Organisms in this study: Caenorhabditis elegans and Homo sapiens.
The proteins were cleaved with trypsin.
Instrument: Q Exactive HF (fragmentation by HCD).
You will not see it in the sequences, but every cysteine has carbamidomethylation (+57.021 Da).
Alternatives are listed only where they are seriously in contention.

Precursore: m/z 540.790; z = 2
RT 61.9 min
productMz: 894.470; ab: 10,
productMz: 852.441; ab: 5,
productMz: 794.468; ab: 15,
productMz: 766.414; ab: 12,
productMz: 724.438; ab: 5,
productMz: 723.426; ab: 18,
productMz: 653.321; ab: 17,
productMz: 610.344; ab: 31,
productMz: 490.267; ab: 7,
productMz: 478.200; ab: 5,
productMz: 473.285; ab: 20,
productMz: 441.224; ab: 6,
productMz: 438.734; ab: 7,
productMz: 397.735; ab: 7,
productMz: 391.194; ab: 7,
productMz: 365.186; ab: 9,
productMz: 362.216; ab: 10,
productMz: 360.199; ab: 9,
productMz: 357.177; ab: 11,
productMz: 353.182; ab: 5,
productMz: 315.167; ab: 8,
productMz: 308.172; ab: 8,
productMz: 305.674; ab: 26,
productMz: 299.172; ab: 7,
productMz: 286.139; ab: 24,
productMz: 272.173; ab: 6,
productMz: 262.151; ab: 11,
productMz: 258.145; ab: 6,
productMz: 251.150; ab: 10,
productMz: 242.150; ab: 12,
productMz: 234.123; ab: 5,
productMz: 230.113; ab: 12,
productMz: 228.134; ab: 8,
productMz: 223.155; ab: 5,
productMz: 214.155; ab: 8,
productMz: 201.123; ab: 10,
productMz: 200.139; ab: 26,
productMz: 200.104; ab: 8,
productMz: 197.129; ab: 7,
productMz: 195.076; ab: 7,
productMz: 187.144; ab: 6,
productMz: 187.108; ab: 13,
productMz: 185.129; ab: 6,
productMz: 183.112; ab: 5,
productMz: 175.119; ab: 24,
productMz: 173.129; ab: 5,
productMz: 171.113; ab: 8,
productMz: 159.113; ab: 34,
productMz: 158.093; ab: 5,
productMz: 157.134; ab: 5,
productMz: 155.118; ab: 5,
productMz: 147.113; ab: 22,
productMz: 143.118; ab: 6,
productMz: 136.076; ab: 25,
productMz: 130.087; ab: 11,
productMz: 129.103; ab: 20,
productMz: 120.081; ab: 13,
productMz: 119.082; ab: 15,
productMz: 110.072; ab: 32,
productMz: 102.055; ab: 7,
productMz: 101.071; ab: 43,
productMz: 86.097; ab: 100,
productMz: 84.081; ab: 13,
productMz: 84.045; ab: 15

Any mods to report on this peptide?
No, nothing to report.

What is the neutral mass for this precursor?
Taking the proton mass 1.00728 off the m/z and then multiplying by 2 gives 1079.565 Da.

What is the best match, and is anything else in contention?
* SVQIYVESR (prob. 0.99)

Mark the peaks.
84.05,immonium E-18
86.10,immonium L/I
101.07,immonium Q
102.06,immonium E
136.08,immonium Y
158.09,y1-17
159.11,a2
175.12,y1
187.11,b2
262.15,y2
315.17,b3
391.19,y3
438.73,y7-18^2
490.27,y4
653.32,y5
766.41,y6
894.47,y7